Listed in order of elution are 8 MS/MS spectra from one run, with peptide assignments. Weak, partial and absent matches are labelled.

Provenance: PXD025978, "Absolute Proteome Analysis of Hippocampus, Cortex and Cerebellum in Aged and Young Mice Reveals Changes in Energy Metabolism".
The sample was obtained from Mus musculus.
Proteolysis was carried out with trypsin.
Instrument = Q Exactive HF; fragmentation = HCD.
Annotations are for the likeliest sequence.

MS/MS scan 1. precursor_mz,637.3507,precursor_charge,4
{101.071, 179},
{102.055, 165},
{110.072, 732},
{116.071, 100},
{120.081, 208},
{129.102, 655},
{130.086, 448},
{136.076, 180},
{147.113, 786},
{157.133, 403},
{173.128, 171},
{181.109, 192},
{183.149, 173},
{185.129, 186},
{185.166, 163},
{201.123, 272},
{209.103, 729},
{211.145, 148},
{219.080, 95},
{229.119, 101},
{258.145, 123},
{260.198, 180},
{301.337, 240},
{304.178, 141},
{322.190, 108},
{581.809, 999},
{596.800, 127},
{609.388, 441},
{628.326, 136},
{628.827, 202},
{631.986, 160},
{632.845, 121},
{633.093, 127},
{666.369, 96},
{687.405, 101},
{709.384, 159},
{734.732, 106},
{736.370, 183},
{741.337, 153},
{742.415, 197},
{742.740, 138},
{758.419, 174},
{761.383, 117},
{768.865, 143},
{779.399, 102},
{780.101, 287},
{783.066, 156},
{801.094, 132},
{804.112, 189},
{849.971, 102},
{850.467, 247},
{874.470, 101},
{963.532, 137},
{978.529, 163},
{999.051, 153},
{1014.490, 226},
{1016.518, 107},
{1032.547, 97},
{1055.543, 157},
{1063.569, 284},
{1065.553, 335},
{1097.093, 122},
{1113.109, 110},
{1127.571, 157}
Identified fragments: Imm-Q = 101.07; Imm-E = 102.06; Imm-H = 110.07; y1-H2O = 129.10; y1-NH3 = 130.09; y1 = 147.11; a2 = 181.11; b2 = 209.10; y2-NH3 = 258.15; b3-H2O = 304.18; b3 = 322.19; parent-H2O++++ = 632.85; parent-NH3++++ = 633.09; y19+++ = 666.37; y20+++ = 709.38; b7 = 736.37; y21+++ = 742.42; y22+++ = 780.10; y18++ = 963.53; y19++ = 999.05; y20++ = 1063.57; y21++ = 1113.11
Likeliest peptide: HALVEADIAIQAERVRGVNASAQK
P(correct): 90%
Also possible: none
Bonds covered: 7 of 23
Protein match: Spectrin beta chain, non-erythrocytic 1 (Sptbn1, Q62261)
Organism: Mus musculus

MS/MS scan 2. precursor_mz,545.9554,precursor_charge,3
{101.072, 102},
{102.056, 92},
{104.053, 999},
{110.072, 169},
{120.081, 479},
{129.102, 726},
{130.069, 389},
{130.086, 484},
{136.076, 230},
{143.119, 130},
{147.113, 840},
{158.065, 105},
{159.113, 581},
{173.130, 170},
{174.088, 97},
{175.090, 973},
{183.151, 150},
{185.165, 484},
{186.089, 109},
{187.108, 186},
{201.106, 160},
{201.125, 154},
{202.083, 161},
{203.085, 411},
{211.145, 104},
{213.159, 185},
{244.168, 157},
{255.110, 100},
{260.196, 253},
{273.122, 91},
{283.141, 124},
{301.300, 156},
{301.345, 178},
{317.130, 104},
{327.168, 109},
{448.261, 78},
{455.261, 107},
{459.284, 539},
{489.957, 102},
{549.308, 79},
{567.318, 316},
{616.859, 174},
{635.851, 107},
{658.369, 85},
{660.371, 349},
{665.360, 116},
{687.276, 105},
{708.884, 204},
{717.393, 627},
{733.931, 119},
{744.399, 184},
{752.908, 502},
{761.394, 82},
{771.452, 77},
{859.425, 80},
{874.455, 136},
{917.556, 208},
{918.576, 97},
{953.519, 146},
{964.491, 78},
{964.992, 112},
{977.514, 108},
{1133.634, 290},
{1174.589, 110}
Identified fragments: Imm-M = 104.05; y1-H2O = 129.10; y1-NH3 = 130.09; y1 = 147.11; internal SV-CO = 159.11; internal VT-CO = 173.13; internal NS-CO = 174.09; a2 = 175.09; internal AN = 186.09; internal SV = 187.11; internal VT = 201.13; internal NS = 202.08; b2 = 203.09; internal ANS-H2O = 255.11; y2 = 260.20; internal ANS = 273.12; b3 = 317.13; y4 = 448.26; y8++ = 459.28; y5 = 549.31; y10++ = 567.32; y11++ = 616.86; y12++ = 660.37; y13-NH3++ = 708.88; y13++ = 717.39; y14-NH3++ = 744.40; y14++ = 752.91; y8 = 917.56; y10 = 1133.63
Likeliest peptide: MANSVTDLRVTGMLK
P(correct): 99%
Also possible: none
Bonds covered: 10 of 14
Protein match: N-alpha-acetyltransferase 35, NatC auxiliary subunit (Naa35, Q6PHQ8)
Organism: Mus musculus

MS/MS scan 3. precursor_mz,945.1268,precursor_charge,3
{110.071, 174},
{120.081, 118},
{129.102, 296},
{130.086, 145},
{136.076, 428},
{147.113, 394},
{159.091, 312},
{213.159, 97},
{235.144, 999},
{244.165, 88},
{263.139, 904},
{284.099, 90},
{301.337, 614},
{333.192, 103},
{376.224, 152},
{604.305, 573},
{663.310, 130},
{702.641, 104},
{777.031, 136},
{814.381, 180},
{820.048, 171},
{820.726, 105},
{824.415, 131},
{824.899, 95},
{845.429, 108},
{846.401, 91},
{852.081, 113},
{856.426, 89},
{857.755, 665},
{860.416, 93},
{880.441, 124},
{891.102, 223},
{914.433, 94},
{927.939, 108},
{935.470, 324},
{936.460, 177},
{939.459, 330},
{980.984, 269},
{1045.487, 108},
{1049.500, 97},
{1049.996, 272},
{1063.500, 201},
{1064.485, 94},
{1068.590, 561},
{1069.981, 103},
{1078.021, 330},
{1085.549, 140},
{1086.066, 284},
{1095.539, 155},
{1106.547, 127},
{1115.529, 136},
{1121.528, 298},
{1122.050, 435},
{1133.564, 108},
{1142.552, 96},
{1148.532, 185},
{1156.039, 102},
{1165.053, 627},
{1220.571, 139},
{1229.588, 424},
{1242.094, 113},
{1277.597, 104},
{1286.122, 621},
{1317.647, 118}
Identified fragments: Imm-H = 110.07; y1-H2O = 129.10; y1-NH3 = 130.09; Imm-Y = 136.08; y1 = 147.11; Imm-W = 159.09; internal VI = 213.16; a2 = 235.14; b2 = 263.14; y2 = 333.19; b3 = 376.22; y5 = 604.31; y23+++ = 820.05; y15++ = 824.42; y8 = 935.47; y17-H2O++ = 936.46; parent-NH3+++ = 939.46; y18++ = 980.98; y19++ = 1049.50; b20-H2O++ = 1050.00; y20++ = 1078.02; b21-H2O++ = 1106.55; b21++ = 1115.53; y21++ = 1121.53; y10 = 1133.56; y22-H2O++ = 1156.04; y22++ = 1165.05; y23-H2O++ = 1220.57; y23++ = 1229.59; b24-H2O++ = 1242.09; y24-NH3++ = 1277.60; y24++ = 1286.12; y12 = 1317.65
Likeliest peptide: YVIESSGHAELARCPSPTMSLPSSWK
P(correct): 99%
Also possible: none
Bonds covered: 14 of 25
Protein match: Synaptopodin (Synpo, Q8CC35)
Organism: Mus musculus

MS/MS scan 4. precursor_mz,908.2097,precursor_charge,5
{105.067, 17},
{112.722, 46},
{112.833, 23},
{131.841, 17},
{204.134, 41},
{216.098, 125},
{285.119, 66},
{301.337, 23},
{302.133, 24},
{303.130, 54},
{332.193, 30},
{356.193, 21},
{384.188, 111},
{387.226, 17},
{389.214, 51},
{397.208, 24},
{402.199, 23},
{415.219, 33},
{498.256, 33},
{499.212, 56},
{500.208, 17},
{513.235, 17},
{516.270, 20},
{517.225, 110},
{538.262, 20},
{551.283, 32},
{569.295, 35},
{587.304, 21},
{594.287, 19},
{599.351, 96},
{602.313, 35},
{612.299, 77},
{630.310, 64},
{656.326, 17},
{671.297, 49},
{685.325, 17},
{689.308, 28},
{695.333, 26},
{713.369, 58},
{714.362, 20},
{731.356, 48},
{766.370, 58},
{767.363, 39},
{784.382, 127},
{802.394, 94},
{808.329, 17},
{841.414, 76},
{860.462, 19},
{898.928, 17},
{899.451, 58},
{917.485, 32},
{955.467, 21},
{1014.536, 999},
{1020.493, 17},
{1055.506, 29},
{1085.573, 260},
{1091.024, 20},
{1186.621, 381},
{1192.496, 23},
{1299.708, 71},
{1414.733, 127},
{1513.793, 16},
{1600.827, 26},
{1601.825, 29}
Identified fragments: b7 = 808.33; y14++ = 841.41; y15++ = 898.93; y16++ = 955.47; y18++ = 1055.51; y19++ = 1091.02; b10 = 1192.50
Likeliest peptide: RGTMCMQQQQPMLSTQDFNMAAEIDPMNSDVYHHRGQLK
P(correct): 60%
Also possible: none
Apparently also in the isolation window: SQSVDITAPGFNPLGGAGK/2 at m/z 908.47, with y2 = 204.13; b2 = 216.10; b3 = 303.13; y4 = 332.19; y5 = 389.21; b4 = 402.20; b5 = 517.23; y7 = 599.35; b6 = 630.31; b7 = 731.36; b8 = 802.39; y9 = 860.46; y10 = 917.49; y11 = 1014.54; y12 = 1085.57; y13 = 1186.62; y14 = 1299.71; y15 = 1414.73; y16 = 1513.79; y17 = 1600.83

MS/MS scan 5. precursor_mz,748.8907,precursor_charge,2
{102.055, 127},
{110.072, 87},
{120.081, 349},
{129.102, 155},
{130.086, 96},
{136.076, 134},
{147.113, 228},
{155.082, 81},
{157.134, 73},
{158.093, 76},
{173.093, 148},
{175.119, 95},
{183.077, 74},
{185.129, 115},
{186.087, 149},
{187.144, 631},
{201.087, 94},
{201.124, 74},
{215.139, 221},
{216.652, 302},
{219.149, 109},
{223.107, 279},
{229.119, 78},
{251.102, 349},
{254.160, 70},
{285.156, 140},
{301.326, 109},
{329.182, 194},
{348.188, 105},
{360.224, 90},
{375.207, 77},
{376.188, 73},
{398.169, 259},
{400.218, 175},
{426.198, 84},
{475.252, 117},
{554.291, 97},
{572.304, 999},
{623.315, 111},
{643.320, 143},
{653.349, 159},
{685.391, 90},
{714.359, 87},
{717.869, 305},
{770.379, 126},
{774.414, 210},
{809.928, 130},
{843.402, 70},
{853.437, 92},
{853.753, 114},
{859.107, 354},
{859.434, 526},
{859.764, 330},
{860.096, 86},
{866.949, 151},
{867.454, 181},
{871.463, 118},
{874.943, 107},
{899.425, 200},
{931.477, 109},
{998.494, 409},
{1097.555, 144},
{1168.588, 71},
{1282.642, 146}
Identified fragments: Imm-E = 102.06; Imm-F = 120.08; y1-H2O = 129.10; y1-NH3 = 130.09; y1 = 147.11; a2 = 187.14; b2 = 215.14; internal NAV = 285.16; b3 = 329.18; y3 = 348.19; internal VEF = 376.19; b4 = 400.22; internal VVEF = 475.25; y5 = 623.32; y6 = 770.38; y7 = 899.43; y8 = 998.49; y9 = 1097.56; y10 = 1168.59; y11 = 1282.64
Likeliest peptide: TINAVVEFFQSNK
P(correct): 99%
Also possible: none
Bonds covered: 9 of 12
Protein match: Intermembrane lipid transfer protein VPS13C (Vps13c, Q8BX70)
Organism: Mus musculus

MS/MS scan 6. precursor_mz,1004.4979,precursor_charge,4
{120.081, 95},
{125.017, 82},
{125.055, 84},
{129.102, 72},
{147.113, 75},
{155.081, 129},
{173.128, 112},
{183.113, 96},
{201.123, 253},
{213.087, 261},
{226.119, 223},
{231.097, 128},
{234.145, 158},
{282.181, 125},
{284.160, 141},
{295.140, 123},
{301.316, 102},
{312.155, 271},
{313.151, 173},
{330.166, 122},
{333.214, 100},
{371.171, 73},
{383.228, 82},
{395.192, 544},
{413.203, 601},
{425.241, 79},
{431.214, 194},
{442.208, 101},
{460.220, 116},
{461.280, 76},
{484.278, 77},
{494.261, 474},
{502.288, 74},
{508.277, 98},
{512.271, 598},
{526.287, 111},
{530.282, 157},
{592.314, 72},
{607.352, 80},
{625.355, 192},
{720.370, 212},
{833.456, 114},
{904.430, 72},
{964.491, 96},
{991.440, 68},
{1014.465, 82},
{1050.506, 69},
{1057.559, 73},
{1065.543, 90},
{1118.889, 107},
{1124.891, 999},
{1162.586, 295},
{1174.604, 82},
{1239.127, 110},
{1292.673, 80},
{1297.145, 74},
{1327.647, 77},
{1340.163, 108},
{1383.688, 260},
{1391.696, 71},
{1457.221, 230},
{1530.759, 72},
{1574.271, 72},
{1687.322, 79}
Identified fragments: Imm-F = 120.08; y1-H2O = 129.10; y1 = 147.11; internal PG = 155.08; internal TV-CO = 173.13; internal TV-H2O = 183.11; internal TV = 201.12; b2-H2O = 213.09; internal PGA = 226.12; b2 = 231.10; y2 = 234.15; b3-H2O = 312.16; internal PGAS = 313.15; b3 = 330.17; y3 = 333.21; b4-H2O = 413.20; b4 = 431.21; internal NLTM = 460.22; y4 = 461.28; a5 = 502.29; b5-H2O = 512.27; b5 = 530.28; y5 = 592.31; b6-H2O = 625.36; y7 = 720.37; y8 = 833.46; y9 = 964.49; y20++ = 1057.56; y10 = 1065.54; y32+++ = 1124.89; y33+++ = 1162.59; y22++ = 1174.60; y23++ = 1239.13; y12 = 1292.67; y25++ = 1340.16; y26++ = 1383.69; y27++ = 1457.22; y28++ = 1530.76; y29++ = 1574.27
Likeliest peptide: ETVTVLPGASFFSSDESFAMIRGGHVNLTMLGAMQVSK
P(correct): 99%
Also possible: none
Bonds covered: 23 of 37
Protein match: Succinyl-CoA:3-ketoacid coenzyme A transferase 1, mitochondrial (Oxct1, Q9D0K2)
Organism: Mus musculus

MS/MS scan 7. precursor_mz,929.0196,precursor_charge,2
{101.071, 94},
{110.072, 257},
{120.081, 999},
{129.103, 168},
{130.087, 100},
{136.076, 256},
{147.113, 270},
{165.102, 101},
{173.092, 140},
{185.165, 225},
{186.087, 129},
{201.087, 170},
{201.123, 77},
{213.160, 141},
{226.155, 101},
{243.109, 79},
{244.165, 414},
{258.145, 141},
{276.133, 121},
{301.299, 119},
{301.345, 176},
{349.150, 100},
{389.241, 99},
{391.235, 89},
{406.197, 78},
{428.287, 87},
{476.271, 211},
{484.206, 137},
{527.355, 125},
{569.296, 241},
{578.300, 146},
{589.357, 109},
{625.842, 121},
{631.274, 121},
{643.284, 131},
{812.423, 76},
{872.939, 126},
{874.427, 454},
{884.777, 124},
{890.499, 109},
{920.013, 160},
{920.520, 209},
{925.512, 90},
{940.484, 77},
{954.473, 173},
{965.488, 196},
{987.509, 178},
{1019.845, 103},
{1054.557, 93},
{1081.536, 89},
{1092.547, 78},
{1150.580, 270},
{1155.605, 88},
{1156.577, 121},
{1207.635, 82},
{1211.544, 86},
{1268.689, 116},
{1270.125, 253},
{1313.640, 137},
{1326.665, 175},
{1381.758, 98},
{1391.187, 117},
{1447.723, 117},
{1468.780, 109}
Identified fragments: Imm-Q = 101.07; y1-H2O = 129.10; y1-NH3 = 130.09; y1 = 147.11; y2-H2O = 258.15; y3 = 389.24; y4 = 476.27; b10-H2O++ = 569.30; b10++ = 578.30; y5 = 589.36; b11-H2O++ = 625.84; b7 = 812.42; parent-H2O++ = 920.01; parent-NH3++ = 920.52; b8 = 925.51; b9 = 1054.56; b10 = 1155.61; b11 = 1268.69; b12 = 1381.76; b13 = 1468.78
Likeliest peptide: EGRLQEVIETLLSLEK
P(correct): 99%
Also possible: none
Bonds covered: 8 of 15
Protein match: 26S proteasome non-ATPase regulatory subunit 12 (Psmd12, Q9D8W5)
Organism: Mus musculus

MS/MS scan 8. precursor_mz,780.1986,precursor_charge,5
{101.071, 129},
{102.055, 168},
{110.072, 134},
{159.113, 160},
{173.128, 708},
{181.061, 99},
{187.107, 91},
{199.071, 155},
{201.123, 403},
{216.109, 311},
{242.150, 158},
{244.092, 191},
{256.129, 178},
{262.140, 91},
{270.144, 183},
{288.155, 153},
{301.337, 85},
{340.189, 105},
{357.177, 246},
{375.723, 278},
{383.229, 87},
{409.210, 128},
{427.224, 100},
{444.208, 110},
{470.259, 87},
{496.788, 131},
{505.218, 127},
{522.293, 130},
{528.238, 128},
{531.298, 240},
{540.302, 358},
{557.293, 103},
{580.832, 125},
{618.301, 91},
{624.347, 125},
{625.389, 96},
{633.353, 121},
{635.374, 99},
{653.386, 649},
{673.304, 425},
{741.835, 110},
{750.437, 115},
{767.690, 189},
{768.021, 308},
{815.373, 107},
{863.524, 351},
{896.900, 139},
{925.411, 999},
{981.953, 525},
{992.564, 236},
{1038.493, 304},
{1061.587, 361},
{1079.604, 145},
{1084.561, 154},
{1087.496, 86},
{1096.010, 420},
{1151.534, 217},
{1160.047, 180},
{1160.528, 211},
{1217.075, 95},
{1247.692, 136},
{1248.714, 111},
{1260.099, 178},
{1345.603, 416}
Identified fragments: Imm-Q = 101.07; Imm-E = 102.06; Imm-H = 110.07; internal SV-CO = 159.11; internal SL-CO = 173.13; internal SV = 187.11; internal SL = 201.12; internal LQ = 242.15; internal QD = 244.09; y2 = 262.14; internal SLS-H2O = 270.14; internal SLS = 288.16; internal PIE = 340.19; internal LQD = 357.18; internal SLQD = 444.21; internal LQDL = 470.26; internal GYFH = 505.22; b5-H2O = 522.29; y4 = 528.24; b5 = 540.30; a6 = 625.39; b6-H2O = 635.37; b6 = 653.39; y11++ = 673.30; y12++ = 741.84; b7 = 750.44; y13++ = 815.37; b8 = 863.52; y14++ = 896.90; y15++ = 925.41; y16++ = 981.95; b9 = 992.56; y17++ = 1038.49; b10-H2O = 1061.59; b10 = 1079.60; y18-NH3++ = 1087.50; y18++ = 1096.01; y19-NH3++ = 1151.53; y19++ = 1160.05; b12-H2O = 1247.69; y21++ = 1260.10; y11 = 1345.60
Likeliest peptide: LPTIDLPIESVSLSLQDLIGYFHPPDEHLEHEDK
P(correct): 95%
Also possible: none
Bonds covered: 18 of 33
Protein match: Ryanodine receptor 2 (Ryr2, E9Q401)
Organism: Mus musculus